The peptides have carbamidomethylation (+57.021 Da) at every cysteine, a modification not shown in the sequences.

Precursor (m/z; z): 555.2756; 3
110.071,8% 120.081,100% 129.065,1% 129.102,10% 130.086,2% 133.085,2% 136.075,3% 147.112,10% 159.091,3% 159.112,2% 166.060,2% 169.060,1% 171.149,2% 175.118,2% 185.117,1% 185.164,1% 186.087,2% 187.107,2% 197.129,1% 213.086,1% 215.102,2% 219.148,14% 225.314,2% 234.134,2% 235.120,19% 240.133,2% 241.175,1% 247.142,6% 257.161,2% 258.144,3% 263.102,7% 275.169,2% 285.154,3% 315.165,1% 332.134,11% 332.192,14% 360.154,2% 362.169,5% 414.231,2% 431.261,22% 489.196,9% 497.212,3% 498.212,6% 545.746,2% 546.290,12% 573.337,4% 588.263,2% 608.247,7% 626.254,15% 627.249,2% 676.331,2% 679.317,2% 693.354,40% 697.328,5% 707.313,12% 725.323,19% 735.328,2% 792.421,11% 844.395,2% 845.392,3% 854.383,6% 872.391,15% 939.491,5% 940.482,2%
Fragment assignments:
  147.112 y1 +K
  275.169 y2 +Q
  332.192 y3 +G
  431.261 y4 +V
  546.290 y5 +D
  693.354 y6 +F
  792.421 y7 +V
  939.491 y8 +F
  235.120 b2 +HP
  497.212 b4 +DF
  626.254 b5 +E
  725.323 b6 +V
  872.391 b7 +F
  129.102 y1-18
  130.086 y1-17
  257.161 y2-18
  258.144 y2-17
  315.165 y3-17
  414.231 y4-17
  676.331 y6-17
  332.134 b3-18
  608.247 b5-18
  707.313 b6-18
  854.383 b7-18
  697.328 a6
  844.395 a7
  186.087 GQ internal
  187.107 DV-28 internal
  213.086 PD internal
  215.102 DV internal
  219.148 VF-28 internal
  247.142 VF internal
  263.102 DF internal
  285.154 VGQ internal
  360.154 PDF internal
  362.169 VFD internal
  489.196 PDFE internal
  588.263 PDFEV internal
  735.328 PDFEVF internal
  110.071 imm. H
  120.081 imm. F
Assignment: HPDFEVFVFDVGQK
Probability correct: 99%
Modified residues: none; Monoisotopic mass: 1662.8042 Da; Precursor mass error: +0.5 ppm; Share of listed intensity explained: 90%; Bond coverage: 11 of 13; Protein: Di-N-acetylchitobiase (CTBS, Q01459); Protein positions: 55-68

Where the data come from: The sample was sourced from Homo sapiens. Sample details: material: urine; clinical group: healthy; extract: protein fraction (ultrafiltration retentate, digested); fraction: fraction 6; method: LC-MS/MS, Q Exactive. How were the ions fragmented? By HCD.